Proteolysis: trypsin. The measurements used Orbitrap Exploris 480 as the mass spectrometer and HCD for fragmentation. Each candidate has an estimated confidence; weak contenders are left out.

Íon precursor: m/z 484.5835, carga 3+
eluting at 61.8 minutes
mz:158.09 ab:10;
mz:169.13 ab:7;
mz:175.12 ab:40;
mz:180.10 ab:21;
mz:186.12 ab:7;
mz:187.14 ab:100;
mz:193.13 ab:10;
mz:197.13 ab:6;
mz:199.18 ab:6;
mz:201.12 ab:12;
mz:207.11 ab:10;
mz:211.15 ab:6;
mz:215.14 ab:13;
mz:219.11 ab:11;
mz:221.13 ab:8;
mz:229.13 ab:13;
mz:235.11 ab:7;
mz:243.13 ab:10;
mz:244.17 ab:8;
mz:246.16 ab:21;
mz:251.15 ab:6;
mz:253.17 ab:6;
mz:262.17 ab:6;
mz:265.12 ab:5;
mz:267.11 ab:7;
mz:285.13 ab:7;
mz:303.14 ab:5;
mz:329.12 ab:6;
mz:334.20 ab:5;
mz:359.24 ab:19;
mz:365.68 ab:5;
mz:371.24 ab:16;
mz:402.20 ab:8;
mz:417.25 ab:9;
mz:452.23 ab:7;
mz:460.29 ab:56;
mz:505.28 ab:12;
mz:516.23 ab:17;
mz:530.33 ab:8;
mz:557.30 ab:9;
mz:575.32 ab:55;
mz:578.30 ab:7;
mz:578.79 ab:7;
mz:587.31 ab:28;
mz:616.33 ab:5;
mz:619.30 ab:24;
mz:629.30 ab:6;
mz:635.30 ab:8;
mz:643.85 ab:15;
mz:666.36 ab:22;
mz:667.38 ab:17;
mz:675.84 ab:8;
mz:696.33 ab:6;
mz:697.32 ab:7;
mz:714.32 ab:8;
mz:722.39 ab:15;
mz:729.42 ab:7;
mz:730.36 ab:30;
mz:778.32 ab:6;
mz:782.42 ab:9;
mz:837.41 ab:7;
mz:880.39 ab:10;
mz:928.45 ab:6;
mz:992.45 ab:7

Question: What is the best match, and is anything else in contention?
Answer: TIRPM[Oxidation]DFDTIAR - high, 99%

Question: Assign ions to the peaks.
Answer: y1-NH3 = 158.09 | y1 = 175.12 | b3^2 = 186.12 | a2 = 187.14 | b2-H2O = 197.13 | b2 = 215.14 | y2-NH3 = 229.13 | y2 = 246.16 | y3 = 359.24 | b6^2 = 365.68 | b3 = 371.24 | y4 = 460.29 | internal-RPM[Oxidation]D = 516.23 | y5-H2O = 557.30 | y5 = 575.32 | y10-CH4SO^2 = 587.31 | y10^2 = 619.30 | y11-CH4SO^2 = 643.85 | b6-CH4SO = 666.36 | y11^2 = 675.84 | y6 = 722.39 | b6 = 730.36 | y7 = 837.41 | b8-CH4SO = 928.45 | b8 = 992.45